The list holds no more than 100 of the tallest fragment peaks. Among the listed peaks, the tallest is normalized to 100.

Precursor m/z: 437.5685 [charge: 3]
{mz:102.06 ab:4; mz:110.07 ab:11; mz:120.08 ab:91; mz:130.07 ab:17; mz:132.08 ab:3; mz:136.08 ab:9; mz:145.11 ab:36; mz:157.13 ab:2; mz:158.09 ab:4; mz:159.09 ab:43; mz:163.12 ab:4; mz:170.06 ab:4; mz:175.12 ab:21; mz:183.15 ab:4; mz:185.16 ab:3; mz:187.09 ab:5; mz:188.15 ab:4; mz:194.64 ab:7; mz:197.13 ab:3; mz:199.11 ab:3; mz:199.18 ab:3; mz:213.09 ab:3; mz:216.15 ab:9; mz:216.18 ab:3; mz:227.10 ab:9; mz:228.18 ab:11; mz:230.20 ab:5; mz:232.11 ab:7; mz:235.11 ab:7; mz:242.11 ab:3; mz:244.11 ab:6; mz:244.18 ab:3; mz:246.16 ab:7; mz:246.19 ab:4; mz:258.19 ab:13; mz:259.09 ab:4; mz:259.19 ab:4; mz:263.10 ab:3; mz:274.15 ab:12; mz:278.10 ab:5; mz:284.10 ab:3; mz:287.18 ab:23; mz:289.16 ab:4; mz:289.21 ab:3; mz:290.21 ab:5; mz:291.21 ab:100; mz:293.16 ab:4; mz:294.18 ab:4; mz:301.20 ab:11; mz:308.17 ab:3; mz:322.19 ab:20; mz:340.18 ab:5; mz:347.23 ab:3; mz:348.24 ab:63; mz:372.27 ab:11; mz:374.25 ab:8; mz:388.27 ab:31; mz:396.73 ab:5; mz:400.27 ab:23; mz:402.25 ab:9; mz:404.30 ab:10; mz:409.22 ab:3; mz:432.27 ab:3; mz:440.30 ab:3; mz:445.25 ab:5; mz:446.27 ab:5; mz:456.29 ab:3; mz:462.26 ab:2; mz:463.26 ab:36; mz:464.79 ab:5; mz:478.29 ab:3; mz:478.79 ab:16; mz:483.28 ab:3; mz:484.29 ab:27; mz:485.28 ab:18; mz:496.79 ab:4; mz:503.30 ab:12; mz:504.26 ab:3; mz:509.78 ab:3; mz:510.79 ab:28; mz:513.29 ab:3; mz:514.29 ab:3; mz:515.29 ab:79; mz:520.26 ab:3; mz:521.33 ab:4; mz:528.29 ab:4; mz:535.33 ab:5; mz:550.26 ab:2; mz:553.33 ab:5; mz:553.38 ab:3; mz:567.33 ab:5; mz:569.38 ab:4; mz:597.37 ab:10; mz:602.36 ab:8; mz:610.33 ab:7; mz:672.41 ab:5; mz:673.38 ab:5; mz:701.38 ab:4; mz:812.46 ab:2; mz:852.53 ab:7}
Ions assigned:
291.21 y1
120.08 immonium F
515.29 b4
348.24 y2
159.09 immonium W
463.26 y3
145.11 whole tag
400.27 b3
287.18 b2
372.27 a3
216.15 b1
610.33 y4
235.11 internal FD-CO
445.25 y3-H2O
673.38 a5
701.38 b5
188.15 a1
259.19 a2
263.10 internal FD
Proposed sequence: (+144.10)-AAIDWFDGK(+144.10), 99%
Mods: an iTRAQ 4-plex tag on the N-terminus and an iTRAQ 4-plex tag on K9 | Theoretical neutral mass: 1309.6910 Da | Precursor mass error: -5.6 ppm

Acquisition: The sample was prepared from Mus musculus. Sample conditions: material: sperm; itraq mix: Cmtm4 knockout and wild type. The protease used was trypsin. Data were collected on Q Exactive.